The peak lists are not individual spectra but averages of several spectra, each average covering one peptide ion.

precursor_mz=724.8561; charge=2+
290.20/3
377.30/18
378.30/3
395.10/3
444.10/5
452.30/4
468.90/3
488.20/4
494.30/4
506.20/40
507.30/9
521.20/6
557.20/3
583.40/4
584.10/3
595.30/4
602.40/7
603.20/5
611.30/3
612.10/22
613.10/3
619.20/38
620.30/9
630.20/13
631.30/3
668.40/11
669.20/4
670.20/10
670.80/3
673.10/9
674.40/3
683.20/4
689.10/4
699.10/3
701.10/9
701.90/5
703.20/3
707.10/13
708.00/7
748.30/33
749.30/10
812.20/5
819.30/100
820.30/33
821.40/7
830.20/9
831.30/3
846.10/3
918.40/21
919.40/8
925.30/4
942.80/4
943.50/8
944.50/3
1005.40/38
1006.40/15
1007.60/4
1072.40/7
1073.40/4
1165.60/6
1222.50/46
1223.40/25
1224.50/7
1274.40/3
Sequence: LLGC(cam)SVAEIESDR (99%)
Chemical formula: C59H101N17O23S
Monoisotopic mass: 1447.6977 Da
Cleavages seen: 12 of 12
Source protein: Bifunctional NAD(P)H-hydrate repair enzyme Nnr (nnr, P31806)
Protein positions: 382-394
Protein's organism: Escherichia coli
Order not shown by the fragments: none
Fragment assignments: 290.20 = y2, 377.30 = y3, 506.20 = y4, 619.20 = y5, 748.30 = y6, 819.30 = y7, 918.40 = y8, 1005.40 = y9, 1165.60 = y10, 1222.50 = y11, 668.40 = y12++, 444.10 = b4, 630.20 = b6, 830.20 = b8, 943.50 = b9, 1072.40 = b10, 1274.40 = b12, 488.20 = y4-H2O, 683.20 = b7-H2O, 378.30 = y3 isotope, 507.30 = y4 isotope, 620.30 = y5 isotope, 631.30 = b6 isotope, 749.30 = y6 isotope, 820.30 = y7 isotope, 831.30 = b8 isotope, 919.40 = y8 isotope, 944.50 = b9 isotope, 1006.40 = y9 isotope, 1073.40 = b10 isotope, 1223.40 = y11 isotope

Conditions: In terms of species, the sample is from Escherichia coli. Fragment ions were generated by CID. Low-resolution MS/MS; allow 0.5 m/z on fragment masses.